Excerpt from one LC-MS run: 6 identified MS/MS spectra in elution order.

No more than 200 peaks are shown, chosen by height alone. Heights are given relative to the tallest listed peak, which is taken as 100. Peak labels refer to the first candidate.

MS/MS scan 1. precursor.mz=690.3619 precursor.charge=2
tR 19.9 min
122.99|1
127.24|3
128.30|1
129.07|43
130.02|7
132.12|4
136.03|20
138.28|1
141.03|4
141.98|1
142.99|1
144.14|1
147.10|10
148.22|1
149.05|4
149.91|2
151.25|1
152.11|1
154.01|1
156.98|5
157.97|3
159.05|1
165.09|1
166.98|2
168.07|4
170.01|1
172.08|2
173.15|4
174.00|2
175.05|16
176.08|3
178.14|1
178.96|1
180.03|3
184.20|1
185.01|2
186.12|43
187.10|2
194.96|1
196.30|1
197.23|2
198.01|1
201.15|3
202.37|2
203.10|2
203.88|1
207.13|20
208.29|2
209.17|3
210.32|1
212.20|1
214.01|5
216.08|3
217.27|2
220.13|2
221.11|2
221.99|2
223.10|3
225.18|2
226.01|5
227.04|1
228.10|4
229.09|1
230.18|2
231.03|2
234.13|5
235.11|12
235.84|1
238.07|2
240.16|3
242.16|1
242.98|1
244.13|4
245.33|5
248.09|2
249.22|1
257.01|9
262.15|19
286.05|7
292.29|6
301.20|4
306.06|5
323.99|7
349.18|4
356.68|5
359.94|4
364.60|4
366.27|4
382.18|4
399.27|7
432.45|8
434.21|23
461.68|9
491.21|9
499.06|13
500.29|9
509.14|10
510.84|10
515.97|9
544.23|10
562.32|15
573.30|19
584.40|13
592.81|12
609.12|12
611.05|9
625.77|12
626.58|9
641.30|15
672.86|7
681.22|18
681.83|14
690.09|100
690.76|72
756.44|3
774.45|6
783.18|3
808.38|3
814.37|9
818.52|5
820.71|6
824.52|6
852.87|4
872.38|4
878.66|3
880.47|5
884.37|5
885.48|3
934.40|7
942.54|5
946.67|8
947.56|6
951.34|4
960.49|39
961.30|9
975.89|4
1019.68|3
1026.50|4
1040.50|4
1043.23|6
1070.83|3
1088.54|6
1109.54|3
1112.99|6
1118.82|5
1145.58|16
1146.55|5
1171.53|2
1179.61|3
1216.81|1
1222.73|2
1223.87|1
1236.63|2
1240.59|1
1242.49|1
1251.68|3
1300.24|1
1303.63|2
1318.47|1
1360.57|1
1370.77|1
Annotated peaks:
| m/z | ion |
|---|---|
| 147.10 | y(1)+ |
| 262.15 | y(2)+ |
| 434.21 | y(4)+ |
| 562.32 | y(5)+ |
| 774.45 | y(7)+ |
| 960.49 | y(9)+ |
| 1088.54 | y(10)+ |
| 1145.58 | y(11)+ |
| 573.30 | y(11)++ |
| 235.11 | b(2)+ |
| 818.52 | b(8)+ |
| 946.67 | b(9)+ |
| 129.07 | y(1)-H2O+ |
| 244.13 | y(2)-H2O+ |
| 544.23 | y(5)-H2O+ |
| 756.44 | y(7)-H2O+ |
| 207.13 | a(2)+ |
| 681.22 | precursor-H2O++ |
| 947.56 | b(9)+ iso1 |
| 961.30 | y(9)+ iso1 |
| 1146.55 | y(11)+ iso1 |
Shortlist:
1. YAGKGEVIKGDDK (prob. 0.99)
Mods: none
Molecular formula: C60H98N16O21

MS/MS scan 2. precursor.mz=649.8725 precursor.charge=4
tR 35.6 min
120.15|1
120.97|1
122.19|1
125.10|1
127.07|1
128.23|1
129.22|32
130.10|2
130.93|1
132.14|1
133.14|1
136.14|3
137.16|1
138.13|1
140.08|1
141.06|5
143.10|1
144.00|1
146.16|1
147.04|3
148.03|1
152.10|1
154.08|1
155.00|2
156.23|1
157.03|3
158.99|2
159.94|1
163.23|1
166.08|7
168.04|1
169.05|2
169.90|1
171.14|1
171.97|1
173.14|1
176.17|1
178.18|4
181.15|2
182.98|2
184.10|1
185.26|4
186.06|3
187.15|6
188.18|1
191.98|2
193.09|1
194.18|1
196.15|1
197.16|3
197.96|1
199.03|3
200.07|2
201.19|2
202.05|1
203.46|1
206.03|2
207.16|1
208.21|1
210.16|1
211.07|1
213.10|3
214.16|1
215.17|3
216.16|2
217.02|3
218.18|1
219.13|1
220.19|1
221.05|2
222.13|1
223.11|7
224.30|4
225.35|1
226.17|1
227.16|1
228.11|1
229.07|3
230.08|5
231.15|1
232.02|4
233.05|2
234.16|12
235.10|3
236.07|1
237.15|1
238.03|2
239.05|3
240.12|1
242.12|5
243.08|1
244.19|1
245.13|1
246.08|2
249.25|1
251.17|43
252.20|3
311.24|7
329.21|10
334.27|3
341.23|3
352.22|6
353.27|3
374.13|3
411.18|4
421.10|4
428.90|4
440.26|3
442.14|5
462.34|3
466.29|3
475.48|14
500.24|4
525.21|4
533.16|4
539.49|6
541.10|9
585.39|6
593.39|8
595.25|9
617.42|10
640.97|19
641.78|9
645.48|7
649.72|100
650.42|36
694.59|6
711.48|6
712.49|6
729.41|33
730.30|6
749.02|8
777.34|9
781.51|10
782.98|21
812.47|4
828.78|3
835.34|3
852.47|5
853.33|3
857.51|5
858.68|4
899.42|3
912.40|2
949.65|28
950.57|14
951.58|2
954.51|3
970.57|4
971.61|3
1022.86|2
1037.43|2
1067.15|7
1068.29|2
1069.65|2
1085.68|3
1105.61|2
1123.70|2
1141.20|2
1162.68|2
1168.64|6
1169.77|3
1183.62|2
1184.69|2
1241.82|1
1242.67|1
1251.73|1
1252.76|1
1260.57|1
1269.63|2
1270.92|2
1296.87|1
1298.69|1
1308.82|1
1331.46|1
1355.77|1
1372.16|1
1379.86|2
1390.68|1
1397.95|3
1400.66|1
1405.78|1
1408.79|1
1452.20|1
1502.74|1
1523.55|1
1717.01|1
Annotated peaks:
| m/z | ion |
|---|---|
| 411.18 | y(3)+ |
| 595.25 | y(5)+ |
| 694.59 | y(6)+ |
| 781.51 | y(7)+ |
| 852.47 | y(8)+ |
| 949.65 | y(9)+ |
| 475.48 | y(9)++ |
| 539.49 | y(10)++ |
| 711.48 | y(21)+++ |
| 782.98 | y(23)+++ |
| 251.17 | b(2)+ |
| 352.22 | b(3)+ |
| 729.41 | b(22)+++ |
| 334.27 | b(3)-H2O+ |
| 223.11 | a(2)+ |
| 853.33 | y(8)+ iso1 |
| 950.57 | y(9)+ iso1 |
Shortlist:
1. LHTIASGRPGVTVETKPASVALHVR (prob. 0.98)
Mods: none
Molecular formula: C114H194N36O33

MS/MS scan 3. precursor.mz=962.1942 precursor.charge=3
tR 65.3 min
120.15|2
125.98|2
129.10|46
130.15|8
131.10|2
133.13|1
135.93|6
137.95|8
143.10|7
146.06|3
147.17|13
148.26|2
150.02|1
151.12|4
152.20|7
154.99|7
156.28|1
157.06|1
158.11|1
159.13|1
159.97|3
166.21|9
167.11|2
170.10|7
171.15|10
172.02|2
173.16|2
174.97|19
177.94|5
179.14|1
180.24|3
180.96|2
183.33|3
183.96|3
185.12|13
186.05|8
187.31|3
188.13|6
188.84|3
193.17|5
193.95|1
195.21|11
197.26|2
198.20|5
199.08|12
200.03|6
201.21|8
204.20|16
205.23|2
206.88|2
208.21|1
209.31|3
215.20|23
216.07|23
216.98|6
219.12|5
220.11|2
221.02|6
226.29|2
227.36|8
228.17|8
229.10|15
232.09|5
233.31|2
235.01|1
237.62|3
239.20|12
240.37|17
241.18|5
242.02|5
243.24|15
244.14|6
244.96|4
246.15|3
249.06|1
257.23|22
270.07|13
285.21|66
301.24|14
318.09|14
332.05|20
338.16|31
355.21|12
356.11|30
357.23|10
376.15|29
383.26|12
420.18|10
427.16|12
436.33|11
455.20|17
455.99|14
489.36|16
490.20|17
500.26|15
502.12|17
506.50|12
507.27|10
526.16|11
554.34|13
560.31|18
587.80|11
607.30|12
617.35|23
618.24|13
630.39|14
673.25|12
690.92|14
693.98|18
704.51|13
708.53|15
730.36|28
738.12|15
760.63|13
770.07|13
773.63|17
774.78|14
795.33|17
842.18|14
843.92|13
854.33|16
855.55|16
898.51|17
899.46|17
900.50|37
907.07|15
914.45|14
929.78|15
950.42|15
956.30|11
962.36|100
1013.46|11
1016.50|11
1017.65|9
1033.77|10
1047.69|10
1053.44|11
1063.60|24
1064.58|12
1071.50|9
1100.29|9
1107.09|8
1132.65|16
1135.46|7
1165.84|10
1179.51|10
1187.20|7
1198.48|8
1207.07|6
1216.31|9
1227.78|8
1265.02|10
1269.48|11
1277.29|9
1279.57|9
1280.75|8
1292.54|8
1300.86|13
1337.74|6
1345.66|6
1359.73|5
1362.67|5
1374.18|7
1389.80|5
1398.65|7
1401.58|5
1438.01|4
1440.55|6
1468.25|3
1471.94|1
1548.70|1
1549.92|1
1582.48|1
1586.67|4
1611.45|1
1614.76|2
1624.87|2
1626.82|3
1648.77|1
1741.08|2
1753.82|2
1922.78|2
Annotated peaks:
| m/z | ion |
|---|---|
| 147.17 | y(1)+ |
| 204.20 | y(2)+ |
| 332.05 | y(3)+ |
| 560.31 | y(5)+ |
| 673.25 | y(6)+ |
| 914.45 | y(9)+ |
| 1016.50 | y(20)++ |
| 1300.86 | y(26)++ |
| 1374.18 | y(27)++ |
| 285.21 | b(2)+ |
| 143.10 | b(2)++ |
| 356.11 | b(3)+ |
| 455.20 | b(4)+ |
| 228.17 | b(4)++ |
| 554.34 | b(5)+ |
| 854.33 | b(8)+ |
| 1337.74 | b(13)+ |
| 929.78 | b(18)++ |
| 1107.09 | b(22)++ |
| 1277.29 | b(25)++ |
| 129.10 | y(1)-H2O+ |
| 1362.67 | y(13)-NH3+ |
| 338.16 | b(3)-H2O+ |
| 1624.87 | b(16)-H2O+ |
| 257.23 | a(2)+ |
| 956.30 | precursor-H2O+++ |
| 120.15 | immonium F |
| 357.23 | b(3)+ iso1 |
Shortlist:
1. HFAVVDGKPTAITPAHTNLGLAIDLQGK (prob. 0.99)
Mods: none
Molecular formula: C130H210N36O38

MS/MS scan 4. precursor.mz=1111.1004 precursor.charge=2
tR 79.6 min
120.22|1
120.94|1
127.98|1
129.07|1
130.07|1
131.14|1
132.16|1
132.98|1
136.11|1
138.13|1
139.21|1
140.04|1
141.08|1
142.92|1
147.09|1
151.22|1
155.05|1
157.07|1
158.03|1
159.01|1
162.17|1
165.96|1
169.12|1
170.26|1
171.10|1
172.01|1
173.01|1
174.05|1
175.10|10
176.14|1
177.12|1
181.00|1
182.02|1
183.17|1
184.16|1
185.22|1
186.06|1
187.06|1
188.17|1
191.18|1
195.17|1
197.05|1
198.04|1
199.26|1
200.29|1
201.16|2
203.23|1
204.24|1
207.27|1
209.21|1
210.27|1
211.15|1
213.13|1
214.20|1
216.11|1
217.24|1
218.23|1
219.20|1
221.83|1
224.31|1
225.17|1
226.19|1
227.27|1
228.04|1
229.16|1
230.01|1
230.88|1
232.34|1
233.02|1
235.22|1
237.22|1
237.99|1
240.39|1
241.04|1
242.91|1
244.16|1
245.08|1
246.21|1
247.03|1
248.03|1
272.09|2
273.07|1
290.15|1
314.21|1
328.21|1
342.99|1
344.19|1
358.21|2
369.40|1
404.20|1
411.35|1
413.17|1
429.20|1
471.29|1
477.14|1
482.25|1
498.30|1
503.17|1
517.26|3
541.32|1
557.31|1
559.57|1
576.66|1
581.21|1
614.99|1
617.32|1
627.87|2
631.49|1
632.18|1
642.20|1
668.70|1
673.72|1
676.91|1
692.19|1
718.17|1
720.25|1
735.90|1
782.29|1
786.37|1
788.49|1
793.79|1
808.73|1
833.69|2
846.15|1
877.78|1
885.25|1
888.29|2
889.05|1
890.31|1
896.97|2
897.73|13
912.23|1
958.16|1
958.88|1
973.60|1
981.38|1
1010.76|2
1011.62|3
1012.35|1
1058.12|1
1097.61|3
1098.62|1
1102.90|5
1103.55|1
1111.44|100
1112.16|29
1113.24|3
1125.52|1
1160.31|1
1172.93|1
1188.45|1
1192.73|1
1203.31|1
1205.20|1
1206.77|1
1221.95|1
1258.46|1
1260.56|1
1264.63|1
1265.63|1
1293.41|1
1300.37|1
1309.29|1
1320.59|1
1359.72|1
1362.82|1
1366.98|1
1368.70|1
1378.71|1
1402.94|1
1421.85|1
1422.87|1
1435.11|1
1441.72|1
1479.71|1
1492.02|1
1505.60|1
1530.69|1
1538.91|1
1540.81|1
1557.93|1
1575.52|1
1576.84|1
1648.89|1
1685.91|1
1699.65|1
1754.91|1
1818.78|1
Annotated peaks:
| m/z | ion |
|---|---|
| 175.10 | y(1)+ |
| 290.15 | y(2)+ |
| 404.20 | y(3)+ |
| 517.26 | y(4)+ |
| 1097.61 | y(10)+ |
| 896.97 | y(16)++ |
| 201.16 | b(2)+ |
| 314.21 | b(3)+ |
| 429.20 | b(4)+ |
| 557.31 | b(5)+ |
| 1320.59 | b(12)+ |
| 157.07 | y(1)-H2O+ |
| 158.03 | y(1)-NH3+ |
| 272.09 | y(2)-H2O+ |
| 1421.85 | y(13)-NH3+ |
| 888.29 | y(16)-H2O++ |
| 183.17 | b(2)-H2O+ |
| 173.01 | a(2)+ |
| 642.20 | a(6)+ |
| 1102.90 | precursor-NH3++ |
| 1098.62 | y(10)+ iso1 |
| 1422.87 | y(13)-NH3+ iso1 |
Shortlist:
1. AELDQLIANRPVIAAEINDR (prob. 0.99)
Mods: none
Molecular formula: C95H161N29O32

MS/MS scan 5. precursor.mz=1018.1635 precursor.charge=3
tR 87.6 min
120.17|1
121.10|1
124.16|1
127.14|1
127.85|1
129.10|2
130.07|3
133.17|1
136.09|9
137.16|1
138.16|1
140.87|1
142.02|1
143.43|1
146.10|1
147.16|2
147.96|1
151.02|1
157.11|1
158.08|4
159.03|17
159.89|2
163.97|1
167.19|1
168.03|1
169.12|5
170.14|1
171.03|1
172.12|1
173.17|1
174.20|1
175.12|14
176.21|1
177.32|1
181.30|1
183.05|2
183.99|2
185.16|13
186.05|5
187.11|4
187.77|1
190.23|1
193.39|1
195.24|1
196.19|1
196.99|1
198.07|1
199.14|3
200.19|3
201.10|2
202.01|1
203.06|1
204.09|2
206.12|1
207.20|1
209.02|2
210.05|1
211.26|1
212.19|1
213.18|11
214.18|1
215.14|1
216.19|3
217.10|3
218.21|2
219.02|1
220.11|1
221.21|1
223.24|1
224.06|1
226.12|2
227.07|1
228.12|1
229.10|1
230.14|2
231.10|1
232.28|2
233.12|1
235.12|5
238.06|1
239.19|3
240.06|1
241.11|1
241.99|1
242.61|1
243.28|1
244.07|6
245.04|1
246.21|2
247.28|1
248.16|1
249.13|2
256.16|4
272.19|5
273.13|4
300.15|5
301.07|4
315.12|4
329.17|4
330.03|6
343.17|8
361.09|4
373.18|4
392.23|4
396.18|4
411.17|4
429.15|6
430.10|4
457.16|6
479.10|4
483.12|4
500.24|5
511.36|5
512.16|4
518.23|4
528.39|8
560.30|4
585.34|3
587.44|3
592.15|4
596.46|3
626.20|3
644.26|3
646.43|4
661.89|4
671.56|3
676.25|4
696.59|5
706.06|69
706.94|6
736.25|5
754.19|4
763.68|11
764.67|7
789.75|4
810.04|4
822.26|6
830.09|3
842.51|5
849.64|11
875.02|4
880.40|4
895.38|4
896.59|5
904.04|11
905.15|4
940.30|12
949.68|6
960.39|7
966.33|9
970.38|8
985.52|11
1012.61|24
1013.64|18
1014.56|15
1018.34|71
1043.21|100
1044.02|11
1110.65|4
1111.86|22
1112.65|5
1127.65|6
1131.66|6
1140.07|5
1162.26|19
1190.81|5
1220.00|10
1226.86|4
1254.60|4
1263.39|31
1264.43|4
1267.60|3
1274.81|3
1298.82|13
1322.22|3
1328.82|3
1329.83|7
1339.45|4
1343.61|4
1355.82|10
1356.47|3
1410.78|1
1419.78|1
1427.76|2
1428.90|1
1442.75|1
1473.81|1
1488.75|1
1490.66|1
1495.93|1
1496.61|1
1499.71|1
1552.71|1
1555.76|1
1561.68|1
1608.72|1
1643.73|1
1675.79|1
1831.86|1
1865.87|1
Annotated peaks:
| m/z | ion |
|---|---|
| 175.12 | y(1)+ |
| 361.09 | y(3)+ |
| 587.44 | y(5)+ |
| 706.06 | y(12)++ |
| 763.68 | y(13)++ |
| 1043.21 | y(18)++ |
| 1162.26 | y(20)++ |
| 1220.00 | y(21)++ |
| 1263.39 | y(22)++ |
| 1298.82 | y(23)++ |
| 1355.82 | y(24)++ |
| 966.33 | y(25)+++ |
| 343.17 | b(3)+ |
| 528.39 | b(5)+ |
| 949.68 | b(17)++ |
| 158.08 | y(1)-NH3+ |
| 315.12 | a(3)+ |
| 940.30 | b(17)-H2O++ or a(9)+ |
| 985.52 | y(26)+++ or y(17)-H2O++ |
| 1111.86 | y(19)++ or b(20)++ |
| 1012.61 | precursor-H2O+++ |
| 159.03 | immonium W |
Shortlist:
1. VGWNASDTHPLSFDDVRVPEENLLGER (prob. 0.99)
Mods: none
Molecular formula: C133H202N38O45

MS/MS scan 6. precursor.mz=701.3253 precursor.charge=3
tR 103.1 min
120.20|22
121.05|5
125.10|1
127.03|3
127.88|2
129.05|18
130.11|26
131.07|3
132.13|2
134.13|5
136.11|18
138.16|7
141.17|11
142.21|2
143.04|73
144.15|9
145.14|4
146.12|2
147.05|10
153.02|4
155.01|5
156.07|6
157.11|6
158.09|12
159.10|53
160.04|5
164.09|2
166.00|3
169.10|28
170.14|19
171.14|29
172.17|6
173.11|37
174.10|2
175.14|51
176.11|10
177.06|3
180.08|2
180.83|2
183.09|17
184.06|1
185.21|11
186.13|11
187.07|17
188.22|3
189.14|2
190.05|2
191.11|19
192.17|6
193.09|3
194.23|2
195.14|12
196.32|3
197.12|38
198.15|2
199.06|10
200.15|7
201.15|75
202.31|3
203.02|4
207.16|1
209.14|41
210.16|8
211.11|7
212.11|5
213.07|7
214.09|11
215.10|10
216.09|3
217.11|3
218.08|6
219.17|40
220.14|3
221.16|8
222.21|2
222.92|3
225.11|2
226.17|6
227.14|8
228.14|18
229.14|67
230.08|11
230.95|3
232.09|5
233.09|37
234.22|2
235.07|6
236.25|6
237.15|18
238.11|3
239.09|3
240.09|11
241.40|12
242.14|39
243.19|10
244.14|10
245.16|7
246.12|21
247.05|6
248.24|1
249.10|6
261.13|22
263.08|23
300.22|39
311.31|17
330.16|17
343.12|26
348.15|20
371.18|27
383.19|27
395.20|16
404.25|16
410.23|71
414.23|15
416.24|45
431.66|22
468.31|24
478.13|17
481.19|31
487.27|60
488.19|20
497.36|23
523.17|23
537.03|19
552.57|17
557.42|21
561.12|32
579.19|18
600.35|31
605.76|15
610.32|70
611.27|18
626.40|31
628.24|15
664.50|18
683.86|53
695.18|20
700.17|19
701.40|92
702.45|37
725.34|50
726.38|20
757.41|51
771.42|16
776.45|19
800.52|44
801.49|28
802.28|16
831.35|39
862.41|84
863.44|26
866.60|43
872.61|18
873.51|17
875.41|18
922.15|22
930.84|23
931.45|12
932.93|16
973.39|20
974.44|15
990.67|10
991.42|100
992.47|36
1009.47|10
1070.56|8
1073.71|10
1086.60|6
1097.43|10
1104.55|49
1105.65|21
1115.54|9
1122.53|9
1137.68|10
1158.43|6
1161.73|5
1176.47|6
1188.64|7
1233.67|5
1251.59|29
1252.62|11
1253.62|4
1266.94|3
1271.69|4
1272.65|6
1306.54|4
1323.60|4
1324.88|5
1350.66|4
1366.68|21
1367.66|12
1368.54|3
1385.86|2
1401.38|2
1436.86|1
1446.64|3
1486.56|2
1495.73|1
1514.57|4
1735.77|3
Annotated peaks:
| m/z | ion |
|---|---|
| 175.14 | y(1)+ |
| 395.20 | y(3)+ |
| 523.17 | y(4)+ |
| 610.32 | y(5)+ |
| 725.34 | y(6)+ |
| 862.41 | y(7)+ |
| 431.66 | y(7)++ |
| 991.42 | y(8)+ |
| 1104.55 | y(9)+ |
| 1251.59 | y(10)+ |
| 626.40 | y(10)++ |
| 1366.68 | y(11)+ |
| 683.86 | y(11)++ |
| 757.41 | y(12)++ |
| 831.35 | y(13)++ |
| 866.60 | y(14)++ |
| 930.84 | y(15)++ |
| 143.04 | b(2)+ |
| 242.14 | b(3)+ |
| 371.18 | b(4)+ |
| 158.09 | y(1)-NH3+ |
| 973.39 | y(8)-H2O+ |
| 214.09 | a(3)+ |
| 414.23 | a(5)+ |
| 120.20 | immonium F |
| 136.11 | immonium Y |
| 611.27 | y(5)+ iso1 |
| 726.38 | y(6)+ iso1 |
| 863.44 | y(7)+ iso1 |
| 992.47 | y(8)+ iso1 |
| 1105.65 | y(9)+ iso1 |
| 1252.62 | y(10)+ iso1 |
| 1367.66 | y(11)+ iso1 |
Shortlist:
1. AAVEAFFDFIEHDSQGYR (prob. 0.99)
Mods: none
Molecular formula: C96H132N24O30

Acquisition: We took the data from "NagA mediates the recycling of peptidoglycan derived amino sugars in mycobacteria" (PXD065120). Sample source (organism): Mycolicibacterium smegmatis. Sample details: material: whole cells; medium: Middlebrook 7H9; time: mid-exponential phase (OD600 0.8); genotype: nagA deletion mutant. Peptides were generated by digestion with trypsin. Measurements were performed with Orbitrap Fusion as the instrument. Fragment tolerance: 0.5 m/z.